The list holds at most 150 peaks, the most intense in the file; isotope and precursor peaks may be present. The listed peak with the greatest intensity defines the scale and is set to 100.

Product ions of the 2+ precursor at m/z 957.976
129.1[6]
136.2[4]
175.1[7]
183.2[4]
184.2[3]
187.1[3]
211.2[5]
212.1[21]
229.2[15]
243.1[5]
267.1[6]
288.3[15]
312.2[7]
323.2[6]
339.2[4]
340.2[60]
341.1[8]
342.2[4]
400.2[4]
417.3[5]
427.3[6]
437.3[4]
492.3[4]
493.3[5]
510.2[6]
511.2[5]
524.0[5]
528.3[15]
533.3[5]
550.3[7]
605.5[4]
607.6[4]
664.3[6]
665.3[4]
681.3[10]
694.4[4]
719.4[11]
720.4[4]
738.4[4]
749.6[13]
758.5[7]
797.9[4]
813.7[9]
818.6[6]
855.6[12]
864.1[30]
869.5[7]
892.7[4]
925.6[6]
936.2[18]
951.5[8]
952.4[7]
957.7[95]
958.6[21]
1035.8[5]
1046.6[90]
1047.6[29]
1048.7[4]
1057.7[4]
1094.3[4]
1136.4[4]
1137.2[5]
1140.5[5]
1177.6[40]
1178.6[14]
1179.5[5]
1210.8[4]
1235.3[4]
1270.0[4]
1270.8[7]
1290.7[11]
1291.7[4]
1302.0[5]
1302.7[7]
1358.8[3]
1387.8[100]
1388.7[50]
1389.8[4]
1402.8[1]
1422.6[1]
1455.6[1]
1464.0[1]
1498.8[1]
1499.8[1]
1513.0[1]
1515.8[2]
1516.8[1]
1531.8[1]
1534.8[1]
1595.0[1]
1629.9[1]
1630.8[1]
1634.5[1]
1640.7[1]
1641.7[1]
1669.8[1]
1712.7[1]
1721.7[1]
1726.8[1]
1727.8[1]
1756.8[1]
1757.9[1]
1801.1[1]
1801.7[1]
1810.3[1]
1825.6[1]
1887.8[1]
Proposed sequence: TSPNQPIMPMVTQSDLR - very strong
Mods: none
Calculated monoisotopic mass: 1913.9339 Da
Intensity explained: 47%
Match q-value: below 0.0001
From protein: NHS-like protein 2 (Nhsl2, B1AXH1)
Measured neutral mass: 1913.937 Da
Residues whose order the peaks leave open: T1-S2, P3-N4, P9-M10, T12-D15
Fragment ions: 1387.8: y12+; 1046.6: y9+; 1388.7: y12+ M+1; 1177.6: y10+; 864.1: y15++; 1047.6: y9+ M+1; 288.3: y2+; 528.3: b5+; 749.6: y13-H2O++; 1290.7: y11+; 719.4: y6+; 869.5: b8+; 758.5: y13++; 175.1: y1+; 818.6: y7+; 510.2: b5-H2O+; 524.0: y9++; 400.2: b4+; 1291.7: y11+ M+1; 694.4: y12++; 738.4: b7+

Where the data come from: The analysed material came from Mus musculus. Experimental condition: strain: TX1072 female embryonic stem cell line or derived clone; material: embryonic stem cell nuclear extract; extract: anti-FLAG immunoprecipitation, on-bead digest. The peptides come from proteins digested with trypsin. Setup: Orbitrap Fusion, HCD. Expect fragment mass errors of up to 0.5 m/z.